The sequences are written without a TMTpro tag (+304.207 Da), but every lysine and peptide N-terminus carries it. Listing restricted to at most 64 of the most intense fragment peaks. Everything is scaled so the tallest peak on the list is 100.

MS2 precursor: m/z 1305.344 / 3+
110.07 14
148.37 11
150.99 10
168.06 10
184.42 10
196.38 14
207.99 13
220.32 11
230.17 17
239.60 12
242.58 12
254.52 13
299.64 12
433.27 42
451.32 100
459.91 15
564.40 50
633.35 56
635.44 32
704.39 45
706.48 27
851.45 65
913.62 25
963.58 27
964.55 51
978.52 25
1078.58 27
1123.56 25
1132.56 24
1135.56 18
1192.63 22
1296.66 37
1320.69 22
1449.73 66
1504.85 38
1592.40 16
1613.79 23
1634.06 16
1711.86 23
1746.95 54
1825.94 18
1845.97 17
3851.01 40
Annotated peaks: y1 +K 451.32; y2 +I 564.40; y3 +A 635.44; y4 +A 706.48; y7 +GAE 963.58; y12 1504.85; b1 +Q 433.27; b3 +AE 633.35; b4 +A 704.39; b5 +F 851.45; b6 +L 964.55; b7 +N 1078.58; b8 +N 1192.63; b9 +Q 1320.69; b10 +E 1449.73; b12 +YV 1711.86; b17-NH3++ 1123.56; immonium H 110.07
Suggested sequence: QAEAFLNNQEYVLAHTEM(ox)PTTLEGAEAAIK
Reliability: almost certain
Modifications: oxidation on M18
Formula: C160[13C]14H275N39[15N]4O56S
Calculated monoisotopic mass: 3913.0065 Da
Intensity explained: 61%
Bond coverage: 16 of 29
Observed mass: 3913.010 Da
Residues the ladder does not order: A2-E3, Y11-V12, L13-M18, P19-E23, G24-E26

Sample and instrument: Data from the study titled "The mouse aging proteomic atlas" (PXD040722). Species: Mus musculus. Sample conditions: strain: C57BL/6J; genotype: wild type; mixed in run: ages 6, 15, 24 and 30 months. The peptides come from proteins digested with trypsin. Recorded on Orbitrap Fusion Lumos.